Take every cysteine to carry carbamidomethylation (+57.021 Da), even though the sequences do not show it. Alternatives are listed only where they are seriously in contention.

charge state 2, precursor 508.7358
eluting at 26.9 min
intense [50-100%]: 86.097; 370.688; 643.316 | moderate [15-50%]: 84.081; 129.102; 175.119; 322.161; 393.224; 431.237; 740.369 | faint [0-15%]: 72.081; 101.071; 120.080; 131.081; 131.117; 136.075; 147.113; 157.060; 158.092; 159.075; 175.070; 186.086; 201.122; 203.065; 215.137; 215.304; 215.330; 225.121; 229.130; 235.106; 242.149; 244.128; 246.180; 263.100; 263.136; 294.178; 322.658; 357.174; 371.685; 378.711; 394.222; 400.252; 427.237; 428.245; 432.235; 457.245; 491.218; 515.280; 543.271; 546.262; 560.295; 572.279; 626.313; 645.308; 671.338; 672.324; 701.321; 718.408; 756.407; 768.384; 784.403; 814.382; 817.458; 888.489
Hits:
- SDLEDNAPR (near certain)
Theoretical neutral mass: 1015.4571 Da
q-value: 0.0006
Residues the ladder does not order: S1-D2, N6-P8
Ion assignments: {"imm. L/I": 86.097, "y1": 175.119, "y4++": 229.130, "y5": 572.279, "y6": 701.321, "y1-NH3": 158.092, "a2": 175.070, "b2": 203.065}

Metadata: Protease used: trypsin. Acquisition details: instrument Q Exactive HF-X, fragmentation HCD.